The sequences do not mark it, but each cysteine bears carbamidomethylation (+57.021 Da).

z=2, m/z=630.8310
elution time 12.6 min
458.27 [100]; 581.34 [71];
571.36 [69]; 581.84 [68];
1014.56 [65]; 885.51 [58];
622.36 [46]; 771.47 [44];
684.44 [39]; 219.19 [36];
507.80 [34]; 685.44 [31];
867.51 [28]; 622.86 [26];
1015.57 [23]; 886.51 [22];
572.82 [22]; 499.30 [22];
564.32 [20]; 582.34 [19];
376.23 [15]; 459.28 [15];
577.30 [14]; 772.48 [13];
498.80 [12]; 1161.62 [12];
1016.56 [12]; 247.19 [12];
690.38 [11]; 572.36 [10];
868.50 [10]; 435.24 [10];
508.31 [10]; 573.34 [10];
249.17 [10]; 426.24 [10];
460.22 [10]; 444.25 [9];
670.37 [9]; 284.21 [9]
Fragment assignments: 458.27 is y4 | 581.34 is y10²⁺ | 571.36 is y5 | 1014.56 is y9 | 885.51 is y8 | 771.47 is y7 | 684.44 is y6 | 219.19 is a2 | 507.80 is y9²⁺ | 867.51 is y8-H2O | 1015.57 is y9+i | 886.51 is y8+i | 376.23 is b3 | 459.28 is y4+i | 577.30 is b5 | 772.48 is y7+i | 498.80 is y9-H2O²⁺ | 1161.62 is y10 | 247.19 is b2 | 690.38 is b6 | 572.36 is y5+i | 284.21 is y2
Likeliest peptide: VFENSLISSHK
Assignment confidence: firm, 99%
Matched intensity: 67%
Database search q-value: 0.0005
Protein: V-type proton ATPase catalytic subunit A (VMA1, P17255)
Protein's organism: Saccharomyces cerevisiae
Residues whose order the peaks leave open: H10-K11

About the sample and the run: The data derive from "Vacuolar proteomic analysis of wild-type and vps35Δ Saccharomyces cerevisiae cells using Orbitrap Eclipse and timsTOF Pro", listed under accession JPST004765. The sample derives from Saccharomyces cerevisiae. Vacuoles isolated from stationary-phase yeast cells; label-free LC-MS/MS acquired on Orbitrap Eclipse and timsTOF Pro for cross-validation. Conditions of this sample: strain: BY4741; material: isolated vacuoles; genotype: vps35 deletion; time: stationary phase. The peptides result from digestion with trypsin. Fragments were measured at unit resolution, so match them within 0.5 m/z.